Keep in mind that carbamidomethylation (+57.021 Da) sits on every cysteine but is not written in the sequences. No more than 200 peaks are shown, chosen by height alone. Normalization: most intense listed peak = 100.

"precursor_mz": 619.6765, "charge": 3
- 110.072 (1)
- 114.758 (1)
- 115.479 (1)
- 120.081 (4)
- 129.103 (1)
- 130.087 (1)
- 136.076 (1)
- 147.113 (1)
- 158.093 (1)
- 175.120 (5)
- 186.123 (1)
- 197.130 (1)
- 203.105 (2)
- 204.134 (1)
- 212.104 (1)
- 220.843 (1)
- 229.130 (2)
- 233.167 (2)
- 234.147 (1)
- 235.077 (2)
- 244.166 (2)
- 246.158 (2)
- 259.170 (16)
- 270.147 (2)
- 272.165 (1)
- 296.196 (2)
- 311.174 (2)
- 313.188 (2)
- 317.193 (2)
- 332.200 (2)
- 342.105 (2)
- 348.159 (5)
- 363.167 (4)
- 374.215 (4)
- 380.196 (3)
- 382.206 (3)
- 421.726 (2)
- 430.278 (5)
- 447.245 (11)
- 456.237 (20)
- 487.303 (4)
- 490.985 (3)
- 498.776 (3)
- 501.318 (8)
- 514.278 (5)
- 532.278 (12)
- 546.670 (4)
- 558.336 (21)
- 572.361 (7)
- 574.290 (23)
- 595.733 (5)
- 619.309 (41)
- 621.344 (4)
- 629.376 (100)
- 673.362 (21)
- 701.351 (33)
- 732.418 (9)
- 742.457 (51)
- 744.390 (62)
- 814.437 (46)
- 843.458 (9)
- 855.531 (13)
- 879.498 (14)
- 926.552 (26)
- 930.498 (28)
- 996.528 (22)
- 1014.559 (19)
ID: KGDTLDALLSVADALAQR - 0.98
Formula: C79H137N23O28 | Theoretical neutral mass: 1856.0003 Da | Mass error: +3.9 ppm | Intensity explained: 39% | Backbone bonds with an ion: 11 of 17 | Protein match: Putative transmembrane protein (BN1205_044720, V4ZH06) | Location: 313-330
Assigned peaks: [(158.093, "y1-NH3"), (175.120, "y1"), (186.123, "b2"), (313.188, "int. LAQ"), (374.215, "y3"), (487.303, "y4"), (498.776, "b10-H2O 2+"), (558.336, "y5"), (673.362, "y6"), (701.351, "b7"), (744.390, "y7"), (814.437, "b8"), (843.458, "y8"), (930.498, "y9"), (996.528, "b10-H2O"), (1014.559, "b10")]

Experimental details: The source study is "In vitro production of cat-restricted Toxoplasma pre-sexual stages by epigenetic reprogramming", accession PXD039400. Species listed for the study: Homo sapiens and Toxoplasma gondii RH. Sample conditions: strain: RH AP2XII-1 mAID / AP2XI-2 mAID; material: infected human foreskin fibroblast cells; genotype: AP2XII-1 and AP2XI-2 conditional double knockdown (auxin-inducible degron); treatment: indole-3-acetic acid (AP2 depletion); time: 48 h; medium: DMEM with 10% fetal bovine serum. Cleaved with trypsin. Acquisition was done on Q Exactive HF.